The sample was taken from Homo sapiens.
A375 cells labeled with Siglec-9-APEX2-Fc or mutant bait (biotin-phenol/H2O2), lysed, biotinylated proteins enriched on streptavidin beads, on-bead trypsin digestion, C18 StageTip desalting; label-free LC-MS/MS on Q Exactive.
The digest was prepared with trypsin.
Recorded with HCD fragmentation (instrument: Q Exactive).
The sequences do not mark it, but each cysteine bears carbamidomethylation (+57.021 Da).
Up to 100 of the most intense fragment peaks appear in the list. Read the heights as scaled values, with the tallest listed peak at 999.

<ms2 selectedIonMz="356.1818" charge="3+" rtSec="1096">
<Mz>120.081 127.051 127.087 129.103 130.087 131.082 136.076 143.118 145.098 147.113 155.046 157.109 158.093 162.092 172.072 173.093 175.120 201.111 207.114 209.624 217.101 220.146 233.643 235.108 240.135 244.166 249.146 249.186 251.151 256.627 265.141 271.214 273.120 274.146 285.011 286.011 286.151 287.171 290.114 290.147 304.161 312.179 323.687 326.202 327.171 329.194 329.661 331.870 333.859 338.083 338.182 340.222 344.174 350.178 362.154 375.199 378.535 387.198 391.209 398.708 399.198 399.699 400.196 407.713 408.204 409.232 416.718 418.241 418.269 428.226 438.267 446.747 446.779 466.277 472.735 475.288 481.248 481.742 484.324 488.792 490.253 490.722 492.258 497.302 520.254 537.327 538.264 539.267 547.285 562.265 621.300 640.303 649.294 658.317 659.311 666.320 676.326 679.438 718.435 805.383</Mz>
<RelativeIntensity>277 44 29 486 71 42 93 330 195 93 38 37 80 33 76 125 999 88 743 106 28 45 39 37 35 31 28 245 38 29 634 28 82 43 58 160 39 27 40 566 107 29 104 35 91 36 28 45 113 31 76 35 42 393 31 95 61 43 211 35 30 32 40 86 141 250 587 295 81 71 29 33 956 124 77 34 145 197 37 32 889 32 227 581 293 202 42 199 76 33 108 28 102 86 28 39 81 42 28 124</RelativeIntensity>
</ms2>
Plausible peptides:
#1 SFREEKDR 99%
Calculated monoisotopic mass: 1065.5203 Da
Precursor error: +3.0 ppm
Taxon: Homo sapiens
Measured neutral mass: 1065.524 Da
Order taken from the database: none
Peak labels:
120.081 → imm(F)
157.109 → y1-18
158.093 → y1-17
175.120 → y1
201.111 → y3-17^2
207.114 → a2
209.624 → y3^2
217.101 → b2-18
235.108 → b2
265.141 → y4-18^2
273.120 → y2-17
274.146 → y4^2
286.151 → int RE
290.147 → y2
327.171 → y7^3
329.661 → y5-18^2
350.178 → precursor-18^3
391.209 → b3
407.713 → y6-18^2
408.204 → y6-17^2
416.718 → y6^2
418.241 → y3
481.248 → y7-18^2
481.742 → y7-17^2
490.253 → y7^2
492.258 → a4
520.254 → b4
547.285 → y4
562.265 → int FREE
621.300 → a5
649.294 → b5
658.317 → y5-18
676.326 → y5